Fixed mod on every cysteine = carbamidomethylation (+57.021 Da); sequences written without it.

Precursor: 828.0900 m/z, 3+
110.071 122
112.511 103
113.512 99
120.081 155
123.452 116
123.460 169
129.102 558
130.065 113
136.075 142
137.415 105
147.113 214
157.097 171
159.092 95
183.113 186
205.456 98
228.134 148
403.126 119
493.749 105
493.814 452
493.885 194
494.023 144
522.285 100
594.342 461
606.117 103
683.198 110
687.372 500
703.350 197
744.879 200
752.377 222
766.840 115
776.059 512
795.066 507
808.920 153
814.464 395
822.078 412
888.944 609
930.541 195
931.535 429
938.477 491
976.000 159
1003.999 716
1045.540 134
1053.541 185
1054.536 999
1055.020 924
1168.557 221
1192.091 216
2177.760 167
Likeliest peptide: VGAFTMVCKDADEAKRVESQLK, 99%
Molecular formula: C105H176N30O35S2
Theoretical neutral mass: 2481.2356 Da
Error: +5.1 ppm
Source protein: Aspartate aminotransferase, mitochondrial (GOT2, P00505)
Residues: 288-309
Observed mass: 2481.248 Da
Annotation: 120.081 imm(F); 129.102 a2; 147.113 y1; 157.097 b2; 228.134 b3; 594.342 y10^2; 687.372 y12^2; 744.879 y13^2; 752.377 y19^3; 776.059 y20^3; 795.066 y21^3; 808.920 y14^2; 822.078 p-18^3; 888.944 y15^2; 938.477 y16^2; 1003.999 y17^2; 1045.540 y18-18^2; 1054.536 y18^2; 1168.557 b21^2; 1192.091 y21^2

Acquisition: The biological source of the sample is Homo sapiens. Experimental condition: clinical group: acute myeloid leukemia; method: Q Exactive LC-MS/MS. Digestion enzyme: trypsin. Fragmentation was done with HCD.